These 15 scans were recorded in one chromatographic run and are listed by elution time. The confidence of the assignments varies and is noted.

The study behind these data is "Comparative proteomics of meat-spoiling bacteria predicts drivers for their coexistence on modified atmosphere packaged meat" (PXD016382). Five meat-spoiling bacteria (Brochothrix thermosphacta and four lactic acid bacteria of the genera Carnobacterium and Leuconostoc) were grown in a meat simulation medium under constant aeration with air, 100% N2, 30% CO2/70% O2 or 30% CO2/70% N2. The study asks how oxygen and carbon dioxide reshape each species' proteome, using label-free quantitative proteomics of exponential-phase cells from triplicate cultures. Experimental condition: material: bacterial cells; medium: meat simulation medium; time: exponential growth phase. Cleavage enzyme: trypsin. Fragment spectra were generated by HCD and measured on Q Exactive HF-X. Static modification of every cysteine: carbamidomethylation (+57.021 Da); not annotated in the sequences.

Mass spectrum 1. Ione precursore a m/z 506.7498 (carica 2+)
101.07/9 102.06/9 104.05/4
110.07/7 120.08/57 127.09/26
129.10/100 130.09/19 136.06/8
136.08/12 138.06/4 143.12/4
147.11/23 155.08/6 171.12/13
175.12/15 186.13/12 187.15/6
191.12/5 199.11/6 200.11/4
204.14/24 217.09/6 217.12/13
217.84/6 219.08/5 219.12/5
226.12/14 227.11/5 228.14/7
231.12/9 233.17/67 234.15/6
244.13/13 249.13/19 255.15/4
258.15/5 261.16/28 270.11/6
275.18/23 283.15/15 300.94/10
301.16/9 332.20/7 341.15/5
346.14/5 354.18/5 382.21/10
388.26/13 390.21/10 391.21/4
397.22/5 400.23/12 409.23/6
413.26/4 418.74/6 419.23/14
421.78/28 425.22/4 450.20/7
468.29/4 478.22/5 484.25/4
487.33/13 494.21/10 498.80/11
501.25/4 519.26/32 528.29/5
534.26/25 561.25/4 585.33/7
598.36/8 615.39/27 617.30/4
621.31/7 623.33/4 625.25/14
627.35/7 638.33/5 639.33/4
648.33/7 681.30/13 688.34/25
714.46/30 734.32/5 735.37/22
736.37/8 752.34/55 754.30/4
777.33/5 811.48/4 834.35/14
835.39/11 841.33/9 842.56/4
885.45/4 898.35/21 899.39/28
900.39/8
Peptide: IFAM[Oxidation]N[Deamidated]GTNK (0.95)
Elemental formula: C43H69N11O15S
Precursor error: +15.3 ppm
Bonds covered: 7 of 8
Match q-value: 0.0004
Labelled peaks:
147.11  y1
419.23  y4
534.26  y5
681.30  y6
341.15  y6++
899.39  y8
450.20  y8++
261.16  b2
332.20  b3
752.34  b7
129.10  y1-H2O
130.09  y1-NH3
244.13  y2-NH3
617.30  y6-CH4SO
688.34  y7-CH4SO
233.17  a2
104.05  Imm-M
120.08  Imm-F

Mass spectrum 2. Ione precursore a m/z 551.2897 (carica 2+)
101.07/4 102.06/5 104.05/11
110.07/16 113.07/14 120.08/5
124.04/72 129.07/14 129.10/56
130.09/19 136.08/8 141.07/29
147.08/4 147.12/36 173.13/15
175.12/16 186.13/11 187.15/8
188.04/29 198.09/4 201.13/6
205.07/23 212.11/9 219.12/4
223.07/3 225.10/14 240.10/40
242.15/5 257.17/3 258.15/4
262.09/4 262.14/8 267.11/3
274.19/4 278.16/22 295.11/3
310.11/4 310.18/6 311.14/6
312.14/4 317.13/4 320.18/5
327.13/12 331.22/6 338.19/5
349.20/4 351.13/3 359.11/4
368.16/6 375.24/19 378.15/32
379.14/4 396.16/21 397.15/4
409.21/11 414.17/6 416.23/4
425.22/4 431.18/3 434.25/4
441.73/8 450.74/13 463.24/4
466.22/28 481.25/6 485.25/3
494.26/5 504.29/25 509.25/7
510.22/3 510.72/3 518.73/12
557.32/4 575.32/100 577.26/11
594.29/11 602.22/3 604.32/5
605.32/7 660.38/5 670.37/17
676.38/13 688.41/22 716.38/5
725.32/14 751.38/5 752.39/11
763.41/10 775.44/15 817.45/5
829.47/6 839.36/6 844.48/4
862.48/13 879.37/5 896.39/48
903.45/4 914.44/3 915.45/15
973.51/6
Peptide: [Glu->pyro-Glu]-EQSSIAETVR (0.75) or something else (0.25)
Labelled peaks:
175.12  y1
274.19  y2
375.24  y3
504.29  y4
575.32  y5
688.41  y6
775.44  y7
862.48  y8
240.10  b2
327.13  b3
414.17  b4
257.17  y2-NH3
557.32  y5-H2O
973.51  y9-NH3
223.07  b2-NH3
310.11  b3-NH3
396.16  b4-H2O
510.22  b5-NH3
212.11  a2
101.07  Imm-Q
102.06  Imm-E

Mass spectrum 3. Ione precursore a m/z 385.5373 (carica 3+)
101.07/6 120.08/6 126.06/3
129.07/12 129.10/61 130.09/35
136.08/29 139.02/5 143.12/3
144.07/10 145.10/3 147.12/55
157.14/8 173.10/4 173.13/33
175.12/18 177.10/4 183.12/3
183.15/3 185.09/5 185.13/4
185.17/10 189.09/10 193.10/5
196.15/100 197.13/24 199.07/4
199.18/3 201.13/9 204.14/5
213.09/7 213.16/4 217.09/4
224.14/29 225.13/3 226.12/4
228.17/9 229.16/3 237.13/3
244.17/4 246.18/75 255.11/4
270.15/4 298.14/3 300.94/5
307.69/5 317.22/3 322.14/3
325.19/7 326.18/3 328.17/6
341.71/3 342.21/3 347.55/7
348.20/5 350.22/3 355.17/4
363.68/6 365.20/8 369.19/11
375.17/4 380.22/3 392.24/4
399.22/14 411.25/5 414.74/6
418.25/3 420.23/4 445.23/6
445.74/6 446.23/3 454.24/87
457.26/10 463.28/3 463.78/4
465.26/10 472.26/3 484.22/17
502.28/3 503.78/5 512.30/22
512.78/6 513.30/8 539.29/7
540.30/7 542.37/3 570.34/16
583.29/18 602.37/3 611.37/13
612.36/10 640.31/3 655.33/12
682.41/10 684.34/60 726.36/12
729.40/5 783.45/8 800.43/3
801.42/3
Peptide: DTVLAN[Deamidated]EHVR (0.90)
Elemental formula: C48H79N15O18
Precursor error: +15.0 ppm
Bonds covered: 7 of 9
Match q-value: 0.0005
Protein's organism: Brochothrix thermosphacta
Labelled peaks:
175.12  y1
411.25  y3
540.30  y4
655.33  y5
328.17  y5++
726.36  y6
363.68  y6++
420.23  y7++
217.09  b2
199.07  b2-H2O
298.14  b3-H2O
189.09  a2

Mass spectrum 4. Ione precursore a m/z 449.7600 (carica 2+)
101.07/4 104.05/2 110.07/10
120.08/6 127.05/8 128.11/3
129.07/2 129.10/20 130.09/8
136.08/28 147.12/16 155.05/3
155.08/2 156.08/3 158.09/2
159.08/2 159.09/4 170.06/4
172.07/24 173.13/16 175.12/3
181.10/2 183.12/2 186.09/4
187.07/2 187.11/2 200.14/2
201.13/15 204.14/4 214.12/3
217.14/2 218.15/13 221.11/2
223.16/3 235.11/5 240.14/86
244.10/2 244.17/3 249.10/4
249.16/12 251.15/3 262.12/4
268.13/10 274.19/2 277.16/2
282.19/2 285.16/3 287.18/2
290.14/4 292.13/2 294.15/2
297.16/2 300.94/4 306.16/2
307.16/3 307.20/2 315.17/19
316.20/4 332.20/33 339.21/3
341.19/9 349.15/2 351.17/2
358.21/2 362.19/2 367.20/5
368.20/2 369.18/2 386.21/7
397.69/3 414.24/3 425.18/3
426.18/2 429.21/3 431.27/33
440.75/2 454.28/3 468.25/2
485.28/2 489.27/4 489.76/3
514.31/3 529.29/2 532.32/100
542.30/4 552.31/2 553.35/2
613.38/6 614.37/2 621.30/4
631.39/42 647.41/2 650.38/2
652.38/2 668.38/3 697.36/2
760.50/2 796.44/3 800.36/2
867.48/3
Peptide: N[Ammonia-loss]GIVTVNAK (0.35) or something else (0.65)
Labelled peaks:
147.12  y1
218.15  y2
332.20  y3
431.27  y4
532.32  y5
631.39  y6
155.05  b2
268.13  b3
367.20  b4
468.25  b5
129.10  y1-H2O
130.09  y1-NH3
200.14  y2-H2O
201.13  y2-NH3
315.17  y3-NH3
414.24  y4-NH3
514.31  y5-H2O
613.38  y6-H2O
127.05  a2
240.14  a3
339.21  a4
440.75  precursor-H2O++
158.09  internal NA-CO
186.09  internal NA
214.12  internal VN
285.16  internal VNA
386.21  internal TVNA

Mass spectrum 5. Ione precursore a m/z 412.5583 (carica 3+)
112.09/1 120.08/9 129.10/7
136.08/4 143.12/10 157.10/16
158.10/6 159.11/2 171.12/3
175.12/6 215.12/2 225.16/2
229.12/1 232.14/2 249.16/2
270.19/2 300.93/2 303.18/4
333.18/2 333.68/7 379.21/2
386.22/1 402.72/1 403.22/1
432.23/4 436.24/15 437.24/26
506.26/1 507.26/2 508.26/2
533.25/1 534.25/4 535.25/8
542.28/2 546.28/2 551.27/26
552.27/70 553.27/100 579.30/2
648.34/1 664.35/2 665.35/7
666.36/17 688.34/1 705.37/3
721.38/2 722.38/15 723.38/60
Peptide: LGHAYIFEGAR with an M+2 precursor (0.80) or something else (0.20)
Labelled peaks:
175.12  y1
303.18  y3
432.23  y4
579.30  y5
171.12  b2
379.21  b4
542.28  b5
143.12  a2
553.27  internal YIFE
112.09  Imm-R-NH3
120.08  Imm-F
136.08  Imm-Y

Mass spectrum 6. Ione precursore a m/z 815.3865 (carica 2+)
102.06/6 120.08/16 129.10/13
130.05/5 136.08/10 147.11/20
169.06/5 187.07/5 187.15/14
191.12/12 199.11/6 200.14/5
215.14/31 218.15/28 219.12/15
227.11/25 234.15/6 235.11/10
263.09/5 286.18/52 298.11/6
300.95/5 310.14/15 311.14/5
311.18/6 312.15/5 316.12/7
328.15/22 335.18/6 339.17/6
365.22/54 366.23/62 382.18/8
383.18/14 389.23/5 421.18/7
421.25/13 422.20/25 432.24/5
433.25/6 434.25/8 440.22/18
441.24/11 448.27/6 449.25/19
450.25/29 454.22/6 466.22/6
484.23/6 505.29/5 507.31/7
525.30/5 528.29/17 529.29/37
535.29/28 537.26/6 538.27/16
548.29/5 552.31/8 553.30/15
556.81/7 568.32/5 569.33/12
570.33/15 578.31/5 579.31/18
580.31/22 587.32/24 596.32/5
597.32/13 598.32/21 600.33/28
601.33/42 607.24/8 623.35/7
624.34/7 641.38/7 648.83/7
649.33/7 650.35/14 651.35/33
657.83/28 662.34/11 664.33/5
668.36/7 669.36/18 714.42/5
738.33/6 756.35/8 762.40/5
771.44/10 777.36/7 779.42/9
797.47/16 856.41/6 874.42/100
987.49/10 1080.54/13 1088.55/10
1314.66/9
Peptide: EGEPETLPN[Deamidated]NWQSK (0.95)
Elemental formula: C70H104N18O27
Precursor error: +16.3 ppm
Bonds covered: 9 of 13
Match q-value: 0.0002
Protein's organism: Brochothrix thermosphacta
Labelled peaks:
147.11  y1
234.15  y2
548.29  y4
662.34  y5
777.36  y6
874.42  y7
1088.55  y9
1314.66  y11
657.83  y11++
187.07  b2
316.12  b3
756.35  b7
129.10  y1-H2O
856.41  y7-H2O
648.83  y11-H2O++
169.06  b2-H2O
298.11  b3-H2O
738.33  b7-H2O
102.06  a1
649.33  y11-H2O++ isotope

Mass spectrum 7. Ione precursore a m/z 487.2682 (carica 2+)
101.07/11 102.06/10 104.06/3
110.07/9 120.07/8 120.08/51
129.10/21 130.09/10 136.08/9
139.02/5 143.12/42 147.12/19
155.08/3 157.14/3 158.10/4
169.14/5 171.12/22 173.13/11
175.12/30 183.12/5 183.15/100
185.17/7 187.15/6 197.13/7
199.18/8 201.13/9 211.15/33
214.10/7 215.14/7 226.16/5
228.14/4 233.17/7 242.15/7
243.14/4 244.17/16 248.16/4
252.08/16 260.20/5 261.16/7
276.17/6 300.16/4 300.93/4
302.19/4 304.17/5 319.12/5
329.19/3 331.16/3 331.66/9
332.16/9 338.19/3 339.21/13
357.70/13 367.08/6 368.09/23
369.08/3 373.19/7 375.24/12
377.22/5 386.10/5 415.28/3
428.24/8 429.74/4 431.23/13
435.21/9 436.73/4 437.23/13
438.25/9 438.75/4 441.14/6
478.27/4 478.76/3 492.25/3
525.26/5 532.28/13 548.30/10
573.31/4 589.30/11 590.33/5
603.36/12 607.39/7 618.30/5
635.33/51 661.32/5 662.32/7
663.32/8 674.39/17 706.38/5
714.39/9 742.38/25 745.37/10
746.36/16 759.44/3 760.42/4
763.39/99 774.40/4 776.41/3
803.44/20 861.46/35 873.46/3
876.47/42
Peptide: PLQSLMER (0.99)
Elemental formula: C41H72N12O13S
Precursor error: +16.0 ppm
Bonds covered: 7 of 7
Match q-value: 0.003
Protein's organism: Brochothrix thermosphacta
Labelled peaks:
175.12  y1
304.17  y2
435.21  y3
548.30  y4
635.33  y5
763.39  y6
876.47  y7
211.15  b2
339.21  b3
158.10  y1-NH3
618.30  y5-NH3
745.37  y6-H2O
746.36  y6-NH3
373.19  y6-H2O++
429.74  y7-H2O++
183.15  a2
329.19  internal LQS
101.07  Imm-Q
102.06  Imm-E
104.06  Imm-M

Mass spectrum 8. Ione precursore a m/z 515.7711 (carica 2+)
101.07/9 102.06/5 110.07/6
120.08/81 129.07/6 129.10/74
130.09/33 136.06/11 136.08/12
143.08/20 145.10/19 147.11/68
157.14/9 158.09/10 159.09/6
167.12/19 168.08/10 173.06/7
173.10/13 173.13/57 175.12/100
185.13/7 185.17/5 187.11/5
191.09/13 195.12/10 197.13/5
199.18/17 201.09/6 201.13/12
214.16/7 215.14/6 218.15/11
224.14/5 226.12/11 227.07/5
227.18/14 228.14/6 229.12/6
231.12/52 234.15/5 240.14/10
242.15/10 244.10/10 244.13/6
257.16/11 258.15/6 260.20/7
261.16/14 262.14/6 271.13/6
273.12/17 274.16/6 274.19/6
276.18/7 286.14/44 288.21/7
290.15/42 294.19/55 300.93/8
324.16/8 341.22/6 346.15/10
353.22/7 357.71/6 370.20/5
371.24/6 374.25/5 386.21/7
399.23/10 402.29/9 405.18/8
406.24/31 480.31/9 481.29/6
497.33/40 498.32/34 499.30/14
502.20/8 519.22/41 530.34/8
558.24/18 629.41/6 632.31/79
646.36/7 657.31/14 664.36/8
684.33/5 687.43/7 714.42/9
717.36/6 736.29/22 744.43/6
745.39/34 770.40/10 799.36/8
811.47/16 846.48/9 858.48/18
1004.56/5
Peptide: GDLLLNN[Deamidated]DR (0.98)
Elemental formula: C42H71N13O17
Precursor error: +18.0 ppm
Bonds covered: 7 of 8
Protein's organism: Brochothrix thermosphacta
Labelled peaks:
175.12  y1
290.15  y2
405.18  y3
519.22  y4
632.31  y5
745.39  y6
858.48  y7
173.06  b2
286.14  b3
399.23  b4
158.09  y1-NH3
273.12  y2-NH3
258.15  a3
371.24  a4
341.22  internal LLN

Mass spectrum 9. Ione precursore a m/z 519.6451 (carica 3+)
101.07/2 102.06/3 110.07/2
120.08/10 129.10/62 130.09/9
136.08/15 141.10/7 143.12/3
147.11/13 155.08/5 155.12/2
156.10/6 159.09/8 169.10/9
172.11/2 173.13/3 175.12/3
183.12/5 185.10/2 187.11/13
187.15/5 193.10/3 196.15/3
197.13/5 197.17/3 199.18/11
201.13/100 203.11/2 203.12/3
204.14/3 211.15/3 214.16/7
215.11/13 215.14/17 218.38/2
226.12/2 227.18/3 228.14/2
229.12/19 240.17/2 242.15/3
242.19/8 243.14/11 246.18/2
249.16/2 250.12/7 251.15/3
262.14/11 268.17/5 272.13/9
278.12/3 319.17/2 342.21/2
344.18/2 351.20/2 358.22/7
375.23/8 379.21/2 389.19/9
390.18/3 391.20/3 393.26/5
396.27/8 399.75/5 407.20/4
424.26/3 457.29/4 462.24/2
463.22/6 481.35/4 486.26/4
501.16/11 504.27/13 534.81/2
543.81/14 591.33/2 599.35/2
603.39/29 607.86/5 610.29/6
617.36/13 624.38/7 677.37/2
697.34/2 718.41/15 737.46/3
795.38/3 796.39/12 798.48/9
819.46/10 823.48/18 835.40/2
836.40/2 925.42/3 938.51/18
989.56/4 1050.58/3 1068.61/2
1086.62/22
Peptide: DIIKPGITTLEIDK with an M+1 precursor (0.99)
Elemental formula: C70H122N16O23
Bonds covered: 12 of 13
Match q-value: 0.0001
Labelled peaks:
147.11  y1
262.14  y2
375.23  y3
504.27  y4
617.36  y5
718.41  y6
819.46  y7
989.56  y9
1086.62  y10
543.81  y10++
607.86  y11++
229.12  b2
342.21  b3
624.38  b6
737.46  b7
129.10  y1-H2O
130.09  y1-NH3
486.26  y4-H2O
599.35  y5-H2O
1068.61  y10-H2O
534.81  y10-H2O++
201.13  a2
268.17  internal PGI
344.18  internal TLE
396.27  internal IKPG
102.06  Imm-E

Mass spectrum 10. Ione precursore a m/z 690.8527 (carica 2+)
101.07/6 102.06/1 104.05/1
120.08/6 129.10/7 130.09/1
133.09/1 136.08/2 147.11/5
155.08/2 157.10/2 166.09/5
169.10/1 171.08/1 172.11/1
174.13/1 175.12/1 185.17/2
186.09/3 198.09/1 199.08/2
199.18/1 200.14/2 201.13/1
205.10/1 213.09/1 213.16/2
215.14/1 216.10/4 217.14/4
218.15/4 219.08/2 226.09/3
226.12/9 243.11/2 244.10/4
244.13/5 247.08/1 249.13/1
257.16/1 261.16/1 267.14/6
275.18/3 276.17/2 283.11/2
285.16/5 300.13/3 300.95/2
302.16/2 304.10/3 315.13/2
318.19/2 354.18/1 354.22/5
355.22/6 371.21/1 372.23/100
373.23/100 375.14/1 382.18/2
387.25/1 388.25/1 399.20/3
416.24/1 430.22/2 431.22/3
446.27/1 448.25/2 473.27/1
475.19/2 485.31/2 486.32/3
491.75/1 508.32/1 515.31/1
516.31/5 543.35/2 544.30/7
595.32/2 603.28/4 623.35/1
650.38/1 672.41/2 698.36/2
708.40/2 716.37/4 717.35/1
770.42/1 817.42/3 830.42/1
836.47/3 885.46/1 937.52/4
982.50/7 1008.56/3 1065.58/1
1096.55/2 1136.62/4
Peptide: VGQNPDFDKLTF (0.90)
Elemental formula: C63H93N15O20
Precursor error: +13.5 ppm
Bonds covered: 8 of 11
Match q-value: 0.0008
Protein's organism: Brochothrix thermosphacta
Cleavage: one end was not made by the enzyme
Labelled peaks:
166.09  y1
267.14  y2
508.32  y4
623.35  y5
770.42  y6
982.50  y8
491.75  y8++
1096.55  y9
157.10  b2
285.16  b3
399.20  b4
249.13  y2-H2O
382.18  b4-NH3
129.10  a2
257.16  a3
371.21  a4
101.07  Imm-Q
120.08  Imm-F

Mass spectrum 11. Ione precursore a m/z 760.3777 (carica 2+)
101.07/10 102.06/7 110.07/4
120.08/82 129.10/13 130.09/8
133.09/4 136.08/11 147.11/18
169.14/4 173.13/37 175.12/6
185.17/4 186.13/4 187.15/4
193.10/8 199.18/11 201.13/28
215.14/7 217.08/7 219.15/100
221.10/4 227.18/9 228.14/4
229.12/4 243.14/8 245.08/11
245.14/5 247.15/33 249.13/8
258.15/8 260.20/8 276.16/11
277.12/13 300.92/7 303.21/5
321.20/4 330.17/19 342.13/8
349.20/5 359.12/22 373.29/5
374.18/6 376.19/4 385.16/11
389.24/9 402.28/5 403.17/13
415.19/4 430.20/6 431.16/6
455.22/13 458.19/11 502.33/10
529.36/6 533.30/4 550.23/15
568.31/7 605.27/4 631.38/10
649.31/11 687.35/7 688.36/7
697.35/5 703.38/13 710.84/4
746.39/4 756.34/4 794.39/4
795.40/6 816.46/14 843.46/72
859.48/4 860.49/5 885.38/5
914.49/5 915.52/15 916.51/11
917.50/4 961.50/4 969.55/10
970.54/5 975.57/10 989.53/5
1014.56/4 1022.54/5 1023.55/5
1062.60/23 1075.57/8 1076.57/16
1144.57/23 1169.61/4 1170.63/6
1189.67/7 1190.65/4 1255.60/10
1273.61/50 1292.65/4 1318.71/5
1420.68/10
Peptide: VFEN[Ammonia-loss]GFPDELIEK (0.70) or something else (0.30)
Labelled peaks:
147.11  y1
276.16  y2
389.24  y3
502.33  y4
631.38  y5
843.46  y7
1144.57  y10
1273.61  y11
1420.68  y12
710.84  y12++
247.15  b2
376.19  b3
129.10  y1-H2O
130.09  y1-NH3
258.15  y2-H2O
1255.60  y11-H2O
219.15  a2
199.18  internal LI-CO
215.14  internal EL-CO
217.08  internal DE-CO
227.18  internal LI
243.14  internal EL
245.08  internal DE
249.13  internal FE-CO
277.12  internal FE
342.13  internal PDE
431.16  internal FEN[Ammonia-loss]G
455.22  internal PDEL
568.31  internal PDELI
697.35  internal PDELIE
102.06  Imm-E
120.08  Imm-F

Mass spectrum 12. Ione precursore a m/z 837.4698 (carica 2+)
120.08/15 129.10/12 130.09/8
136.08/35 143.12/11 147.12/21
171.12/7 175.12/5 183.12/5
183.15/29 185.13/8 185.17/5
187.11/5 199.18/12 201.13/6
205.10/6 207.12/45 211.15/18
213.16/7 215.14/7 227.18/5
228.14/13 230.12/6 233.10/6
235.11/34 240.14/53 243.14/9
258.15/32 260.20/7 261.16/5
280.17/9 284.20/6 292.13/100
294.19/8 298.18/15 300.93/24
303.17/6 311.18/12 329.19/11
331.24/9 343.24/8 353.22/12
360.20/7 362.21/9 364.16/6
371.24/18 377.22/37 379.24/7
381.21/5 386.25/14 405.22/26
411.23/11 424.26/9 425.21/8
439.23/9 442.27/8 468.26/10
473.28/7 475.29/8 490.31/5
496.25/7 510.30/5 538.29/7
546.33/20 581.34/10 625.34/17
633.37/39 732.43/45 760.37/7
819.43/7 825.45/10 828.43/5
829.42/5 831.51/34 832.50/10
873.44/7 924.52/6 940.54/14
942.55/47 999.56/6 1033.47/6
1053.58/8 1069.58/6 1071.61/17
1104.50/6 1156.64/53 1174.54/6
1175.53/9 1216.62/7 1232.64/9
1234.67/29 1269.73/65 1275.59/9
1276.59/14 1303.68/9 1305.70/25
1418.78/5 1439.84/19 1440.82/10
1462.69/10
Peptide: AYGLID[Dehydrated]DIVVSSQALK (0.45) or AYGLIDD[Dehydrated]IVVSSQALK (0.45)
The peaks do not settle the modification site.
Protein's organism: Brochothrix thermosphacta
Labelled peaks, assuming the first:
147.12  y1
260.20  y2
331.24  y3
546.33  y5
633.37  y6
732.43  y7
1156.64  y11
1269.73  y12
1439.84  y14
235.11  b2
292.13  b3
405.22  b4
129.10  y1-H2O
130.09  y1-NH3
442.27  y4-NH3
207.12  a2
377.22  a4
284.20  internal GLI
425.21  internal D[Dehydrated]DIV
439.23  internal LID[Dehydrated]D
136.08  Imm-Y

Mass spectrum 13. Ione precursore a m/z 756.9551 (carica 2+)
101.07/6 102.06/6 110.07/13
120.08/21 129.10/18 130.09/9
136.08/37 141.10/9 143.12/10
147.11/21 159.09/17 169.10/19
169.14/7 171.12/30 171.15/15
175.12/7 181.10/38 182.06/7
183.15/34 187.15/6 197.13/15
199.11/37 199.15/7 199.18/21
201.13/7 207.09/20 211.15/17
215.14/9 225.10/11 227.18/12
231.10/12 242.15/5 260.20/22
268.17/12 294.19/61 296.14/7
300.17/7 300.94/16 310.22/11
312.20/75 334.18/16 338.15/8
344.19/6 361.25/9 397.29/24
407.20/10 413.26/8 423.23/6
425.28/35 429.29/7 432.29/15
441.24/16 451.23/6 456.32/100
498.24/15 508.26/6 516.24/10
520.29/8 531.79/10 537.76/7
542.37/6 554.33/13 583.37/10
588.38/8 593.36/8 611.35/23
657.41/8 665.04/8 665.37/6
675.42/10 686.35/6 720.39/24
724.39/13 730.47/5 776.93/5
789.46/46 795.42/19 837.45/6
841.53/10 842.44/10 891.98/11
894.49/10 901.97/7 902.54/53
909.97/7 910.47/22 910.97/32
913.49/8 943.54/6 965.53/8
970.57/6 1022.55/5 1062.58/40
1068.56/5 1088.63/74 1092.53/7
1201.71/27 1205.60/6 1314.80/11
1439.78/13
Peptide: PTLLWINSGVATLK (0.99)
Elemental formula: C71H117N17O19
Precursor error: +16.2 ppm
Bonds covered: 11 of 13
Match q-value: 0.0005
Cleavage: one end was not made by the enzyme
Labelled peaks:
147.11  y1
260.20  y2
361.25  y3
432.29  y4
588.38  y6
675.42  y7
789.46  y8
902.54  y9
1088.63  y10
1201.71  y11
1314.80  y12
199.11  b2
312.20  b3
425.28  b4
129.10  y1-H2O
130.09  y1-NH3
657.41  y7-H2O
181.10  b2-H2O
294.19  b3-H2O
593.36  b5-H2O
965.53  b9-NH3
171.12  a2
397.29  a4
413.26  internal LLW
159.09  Imm-W

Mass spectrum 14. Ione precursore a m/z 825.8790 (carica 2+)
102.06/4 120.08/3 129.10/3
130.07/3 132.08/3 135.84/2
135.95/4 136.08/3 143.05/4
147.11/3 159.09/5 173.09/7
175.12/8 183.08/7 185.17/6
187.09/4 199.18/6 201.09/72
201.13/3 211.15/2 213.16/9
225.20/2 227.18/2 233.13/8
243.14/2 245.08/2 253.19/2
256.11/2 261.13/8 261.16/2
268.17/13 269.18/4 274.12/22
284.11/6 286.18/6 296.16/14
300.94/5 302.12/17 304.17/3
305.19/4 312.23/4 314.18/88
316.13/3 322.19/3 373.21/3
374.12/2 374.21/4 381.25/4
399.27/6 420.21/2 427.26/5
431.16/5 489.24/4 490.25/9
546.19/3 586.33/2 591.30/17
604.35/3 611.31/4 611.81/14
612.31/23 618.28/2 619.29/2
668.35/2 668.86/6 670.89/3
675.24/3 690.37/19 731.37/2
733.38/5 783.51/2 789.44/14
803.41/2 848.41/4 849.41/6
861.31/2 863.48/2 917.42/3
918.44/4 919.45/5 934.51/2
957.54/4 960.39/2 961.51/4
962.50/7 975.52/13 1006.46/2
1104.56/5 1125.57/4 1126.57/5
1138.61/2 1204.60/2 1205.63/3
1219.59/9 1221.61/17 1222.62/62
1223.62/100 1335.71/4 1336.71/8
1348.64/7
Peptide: DWEDEWVVTWER with an M+1 precursor (0.99)
Elemental formula: C76H100N18O24
Bonds covered: 10 of 11
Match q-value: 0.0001
Protein's organism: Brochothrix thermosphacta
Labelled peaks:
175.12  y1
304.17  y2
490.25  y3
591.30  y4
690.37  y5
789.44  y6
975.52  y7
1104.56  y8
1219.59  y9
1348.64  y10
302.12  b2
431.16  b3
546.19  b4
675.24  b5
861.31  b6
960.39  b7
284.11  b2-H2O
274.12  a2
374.12  internal EDE
102.06  Imm-E
159.09  Imm-W

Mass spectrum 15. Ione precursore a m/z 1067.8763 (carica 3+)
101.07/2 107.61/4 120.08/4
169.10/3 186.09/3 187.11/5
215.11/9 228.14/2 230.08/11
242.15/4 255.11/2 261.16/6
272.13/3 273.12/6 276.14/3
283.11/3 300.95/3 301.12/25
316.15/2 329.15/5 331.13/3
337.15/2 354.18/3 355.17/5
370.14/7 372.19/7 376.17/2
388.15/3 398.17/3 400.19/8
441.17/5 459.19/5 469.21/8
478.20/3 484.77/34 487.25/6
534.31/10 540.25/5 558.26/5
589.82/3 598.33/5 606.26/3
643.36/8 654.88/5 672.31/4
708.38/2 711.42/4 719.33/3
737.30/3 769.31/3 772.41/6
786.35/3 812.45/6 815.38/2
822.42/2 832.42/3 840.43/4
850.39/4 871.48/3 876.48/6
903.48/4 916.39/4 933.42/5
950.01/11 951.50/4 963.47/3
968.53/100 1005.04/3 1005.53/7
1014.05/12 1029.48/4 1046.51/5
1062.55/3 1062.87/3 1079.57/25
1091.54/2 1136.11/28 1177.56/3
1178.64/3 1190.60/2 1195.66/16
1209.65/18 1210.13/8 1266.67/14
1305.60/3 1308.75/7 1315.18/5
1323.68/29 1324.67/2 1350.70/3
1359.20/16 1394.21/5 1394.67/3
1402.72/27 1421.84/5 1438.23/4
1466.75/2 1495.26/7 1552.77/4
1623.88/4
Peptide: no reliable match